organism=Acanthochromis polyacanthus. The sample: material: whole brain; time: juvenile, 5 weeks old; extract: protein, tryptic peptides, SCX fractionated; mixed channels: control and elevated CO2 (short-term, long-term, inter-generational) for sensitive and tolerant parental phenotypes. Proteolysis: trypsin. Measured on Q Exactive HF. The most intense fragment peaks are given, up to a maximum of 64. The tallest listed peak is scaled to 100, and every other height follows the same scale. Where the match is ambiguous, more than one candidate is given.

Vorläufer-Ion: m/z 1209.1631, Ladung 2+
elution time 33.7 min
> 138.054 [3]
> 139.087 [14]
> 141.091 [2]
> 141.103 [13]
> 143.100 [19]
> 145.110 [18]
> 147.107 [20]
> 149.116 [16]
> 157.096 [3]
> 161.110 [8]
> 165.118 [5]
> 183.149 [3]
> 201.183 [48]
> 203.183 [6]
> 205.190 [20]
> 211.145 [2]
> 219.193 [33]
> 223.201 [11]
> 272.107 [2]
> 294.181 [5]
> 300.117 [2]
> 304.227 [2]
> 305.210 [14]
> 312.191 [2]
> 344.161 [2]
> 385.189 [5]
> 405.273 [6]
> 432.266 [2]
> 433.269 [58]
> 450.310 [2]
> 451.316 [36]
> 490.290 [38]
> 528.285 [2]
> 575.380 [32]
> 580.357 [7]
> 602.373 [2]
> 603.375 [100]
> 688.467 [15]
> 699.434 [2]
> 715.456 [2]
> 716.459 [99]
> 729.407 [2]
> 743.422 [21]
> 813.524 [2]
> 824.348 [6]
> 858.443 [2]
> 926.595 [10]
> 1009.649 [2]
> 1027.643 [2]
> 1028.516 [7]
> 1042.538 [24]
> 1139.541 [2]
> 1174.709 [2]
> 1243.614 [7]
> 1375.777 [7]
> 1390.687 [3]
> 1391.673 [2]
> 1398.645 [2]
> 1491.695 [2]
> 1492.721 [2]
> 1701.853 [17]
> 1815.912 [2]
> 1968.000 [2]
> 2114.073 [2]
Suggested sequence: [iTRAQ8plex]-QGLLPLTFSNPSDYEK[iTRAQ8plex]
ID confidence: 0.99
Not ruled out: -
Precursor error: +0.7 ppm
Intensity explained: 64%
Precursor neutral mass: 2416.312 Da
Order not fixed by the main ion series: P5-L6, S9-N10, P11-S12
Peak annotations: 183.149 = internal-LP-28; 211.145 = internal-LP; 294.181 = internal-PLT-18; 300.117 = internal-PSD; 305.210 = cleaved tag; 312.191 = internal-PLT; 405.273 = a1; 433.269 = b1; 451.316 = y1; 490.290 = b2; 575.380 = a3; 580.357 = y2; 603.375 = b3; 688.467 = a4; 699.434 = b4-17; 716.459 = b4; 743.422 = y3; 858.443 = y4; 926.595 = b6; 1027.643 = b7; 1042.538 = y6; 1139.541 = y7-17; 1174.709 = b8; 1243.614 = y8; 1375.777 = b10; 1390.687 = y9; 1701.853 = y12; 1968.000 = y15-17